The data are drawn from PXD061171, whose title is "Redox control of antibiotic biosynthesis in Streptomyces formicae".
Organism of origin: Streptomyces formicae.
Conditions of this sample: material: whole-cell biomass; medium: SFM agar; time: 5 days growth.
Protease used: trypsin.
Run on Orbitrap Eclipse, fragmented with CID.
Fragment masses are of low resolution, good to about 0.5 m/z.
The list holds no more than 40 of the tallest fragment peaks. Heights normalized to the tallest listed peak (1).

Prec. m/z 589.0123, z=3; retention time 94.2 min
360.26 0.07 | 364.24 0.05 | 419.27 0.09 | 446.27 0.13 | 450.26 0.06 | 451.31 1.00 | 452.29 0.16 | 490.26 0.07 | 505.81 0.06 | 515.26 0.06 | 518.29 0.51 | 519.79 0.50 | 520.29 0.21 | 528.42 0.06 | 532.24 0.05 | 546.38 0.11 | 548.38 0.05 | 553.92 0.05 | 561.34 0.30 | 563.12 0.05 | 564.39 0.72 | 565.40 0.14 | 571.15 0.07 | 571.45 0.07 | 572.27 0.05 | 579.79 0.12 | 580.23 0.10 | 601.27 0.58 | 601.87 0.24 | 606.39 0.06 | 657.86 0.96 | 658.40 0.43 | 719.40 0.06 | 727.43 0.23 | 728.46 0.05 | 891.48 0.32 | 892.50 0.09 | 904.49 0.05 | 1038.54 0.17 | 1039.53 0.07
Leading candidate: (+304.21)-AVMLGDFYLK(+304.21) [very strong, 99%]
Formula: C71[13C]14H135N13[15N]4O20S
Calculated monoisotopic mass: 1764.0141 Da
Matched intensity: 68%
Bonds covered: 6 of 9
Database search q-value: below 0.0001
Observed mass: 1764.015 Da
Identified fragments: y1 at 451.31; b9++ at 657.86; y2 at 564.39; b8++ at 601.27; b7++ at 519.79; b6 at 891.48; y3 at 727.43; b7 at 1038.54; y1 isotope at 452.29; y2 isotope at 565.40; b6++ at 446.27; y2-H2O at 546.38; y7++ at 580.23; b6 isotope at 892.50; b7 isotope at 1039.53; y7-H2O++ at 571.45; b4 at 719.40; b3 at 606.39; y3++ at 364.24; y3 isotope at 728.46